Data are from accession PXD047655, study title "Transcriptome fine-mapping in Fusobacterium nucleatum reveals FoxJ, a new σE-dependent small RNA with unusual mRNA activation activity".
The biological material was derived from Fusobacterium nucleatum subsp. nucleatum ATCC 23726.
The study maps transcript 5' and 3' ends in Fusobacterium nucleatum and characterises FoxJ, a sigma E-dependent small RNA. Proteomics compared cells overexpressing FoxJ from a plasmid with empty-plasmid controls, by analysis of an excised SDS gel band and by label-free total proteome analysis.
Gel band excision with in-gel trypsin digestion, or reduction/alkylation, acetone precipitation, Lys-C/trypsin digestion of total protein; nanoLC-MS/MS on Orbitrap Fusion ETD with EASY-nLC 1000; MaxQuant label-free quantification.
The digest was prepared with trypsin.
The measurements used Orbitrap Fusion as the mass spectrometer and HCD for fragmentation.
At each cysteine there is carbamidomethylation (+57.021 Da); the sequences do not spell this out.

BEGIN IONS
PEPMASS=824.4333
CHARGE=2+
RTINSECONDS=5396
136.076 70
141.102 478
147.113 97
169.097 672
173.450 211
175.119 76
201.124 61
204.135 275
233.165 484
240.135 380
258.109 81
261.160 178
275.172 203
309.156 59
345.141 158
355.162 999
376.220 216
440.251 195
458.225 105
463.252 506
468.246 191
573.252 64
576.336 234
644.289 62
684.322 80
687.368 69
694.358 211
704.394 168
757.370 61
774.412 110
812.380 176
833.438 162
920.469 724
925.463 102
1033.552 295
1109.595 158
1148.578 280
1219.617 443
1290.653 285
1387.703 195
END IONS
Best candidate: IFPAADISEQISTAGK
Probability correct: 99%
Modifications: none
Error: +0.3 ppm
Matched intensity: 85%
Bond coverage: 14 of 15
Taxon: Fusobacterium nucleatum
Assignments: 355.162 (int. PAAD); 920.469 (y9); 169.097 (int. PA); 463.252 (y5); 233.165 (a2); 141.102 (int. PA-CO); 1219.617 (y12); 240.135 (int. PAA); 1033.552 (y10); 1290.653 (y13); 1148.578 (y11); 204.135 (y2); 576.336 (y6); 376.220 (y4); 694.358 (y14^2+); 275.172 (y3); 1387.703 (y14); 468.246 (int. PAADI); 261.160 (b2); 704.394 (y7); 833.438 (y8); 345.141 (int. SEQ); 458.225 (int. ISEQ); 147.113 (y1); 258.109 (int. EQ); 687.368 (y7-NH3); 201.124 (int. IS)